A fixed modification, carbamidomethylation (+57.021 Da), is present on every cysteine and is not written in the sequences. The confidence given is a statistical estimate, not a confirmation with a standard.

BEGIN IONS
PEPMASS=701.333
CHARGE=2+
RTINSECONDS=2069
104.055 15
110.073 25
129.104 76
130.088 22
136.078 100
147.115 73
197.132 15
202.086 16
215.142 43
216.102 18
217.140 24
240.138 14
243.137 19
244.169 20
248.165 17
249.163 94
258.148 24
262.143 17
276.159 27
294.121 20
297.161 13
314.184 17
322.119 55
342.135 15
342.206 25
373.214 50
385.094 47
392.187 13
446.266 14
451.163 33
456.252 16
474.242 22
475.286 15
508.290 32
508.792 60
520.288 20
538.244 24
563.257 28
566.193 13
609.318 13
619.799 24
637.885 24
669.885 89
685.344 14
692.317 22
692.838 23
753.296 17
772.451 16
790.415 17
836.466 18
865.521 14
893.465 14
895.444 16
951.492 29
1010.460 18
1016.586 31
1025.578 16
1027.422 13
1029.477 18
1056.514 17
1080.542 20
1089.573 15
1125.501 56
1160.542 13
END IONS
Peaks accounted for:
* 147.12 = y1 +K
* 276.16 = y2 +E
* 373.21 = y3 +P
* 520.29 = y4 +F
* 895.44 = y7 +CSK
* 1010.46 = y8 +D
* 1125.50 = y9 +D
* 563.26 = y9(2+)
* 619.80 = y10(2+) +L
* 392.19 = b3 +YLD
* 129.10 = y1-H2O
* 130.09 = y1-NH3
* 258.15 = y2-H2O
* 249.16 = a2
* 692.32 = prec-H2O(2+)
* 136.08 = immonium Y
Possible identities:
  YLDDCSKFPEK, very strong
Mods: only the fixed ones; Formula: C62H92N14O21S; Monoisotopic mass: 1400.6282 Da; Share of listed intensity explained: 38%; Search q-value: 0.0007; Observed mass: 1400.651 Da

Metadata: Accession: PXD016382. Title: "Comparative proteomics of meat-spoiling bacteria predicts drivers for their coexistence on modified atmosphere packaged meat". Experimental condition: material: bacterial cells; medium: meat simulation medium; time: exponential growth phase. Protein digestion was performed with trypsin. Instrument used: Q Exactive HF-X. Fragmentation used: HCD.